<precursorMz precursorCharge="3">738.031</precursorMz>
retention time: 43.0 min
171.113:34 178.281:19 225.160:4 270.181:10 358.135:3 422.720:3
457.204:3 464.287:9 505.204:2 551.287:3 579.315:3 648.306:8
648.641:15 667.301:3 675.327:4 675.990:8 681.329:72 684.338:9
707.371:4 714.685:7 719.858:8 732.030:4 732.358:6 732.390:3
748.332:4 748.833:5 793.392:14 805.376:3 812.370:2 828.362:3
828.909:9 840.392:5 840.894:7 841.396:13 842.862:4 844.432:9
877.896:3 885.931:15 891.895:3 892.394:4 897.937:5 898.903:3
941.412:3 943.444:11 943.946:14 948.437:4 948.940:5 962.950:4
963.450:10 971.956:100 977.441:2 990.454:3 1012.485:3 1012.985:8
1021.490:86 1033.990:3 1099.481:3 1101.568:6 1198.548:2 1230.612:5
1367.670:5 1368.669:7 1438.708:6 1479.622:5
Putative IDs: {"AVVGDNAFAHESGIHQDGFLK": "99%"}
Calculated monoisotopic mass: 2211.0709 Da
Share of listed intensity explained: 78%
Cleavages seen: 15 of 20
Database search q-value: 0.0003
Protein match: 2-isopropylmalate synthase (leuA, P94565)
Organism: Bacillus subtilis
Neutral mass: 2211.071 Da
Order taken from the database: A1-V2, G13-I14, G18-K21
Peak assignments:
171.113 b(2)+
270.181 b(3)+
358.135 GDNA internal
422.720 y(7)++
464.287 y(4)+
551.287 y(10)++
579.315 y(5)+
648.306 y(18)+++
648.641 y(18)+++ isotope
675.327 y(12)-H2O++
681.329 y(19)+++
684.338 y(12)++
707.371 y(6)+
719.858 y(13)++
732.030 parent-H2O+++
732.358 parent-NH3+++
793.392 y(14)++
828.909 y(15)++
844.432 y(7)+
885.931 y(16)++
943.444 y(17)++
943.946 y(17)++ isotope
962.950 y(18)-H2O++
963.450 y(18)-NH3++
971.956 y(18)++
1012.485 y(19)-H2O++
1012.985 y(19)-NH3++
1021.490 y(19)++
1101.568 y(10)+
1198.548 b(12)+
1230.612 y(11)+
1367.670 y(12)+
1368.669 y(12)+ isotope
1438.708 y(13)+

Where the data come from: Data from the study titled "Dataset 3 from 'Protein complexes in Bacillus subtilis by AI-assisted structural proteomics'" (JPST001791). The material is from Bacillus subtilis subsp. subtilis str. 168. Conditions of this sample: strain: 168; material: cells, soluble proteome; treatment: in-cell crosslinking with DSSO; extract: crosslinked peptides enriched by cation exchange and size exclusion chromatography. The sample was digested using trypsin. The data come from Orbitrap Fusion Lumos.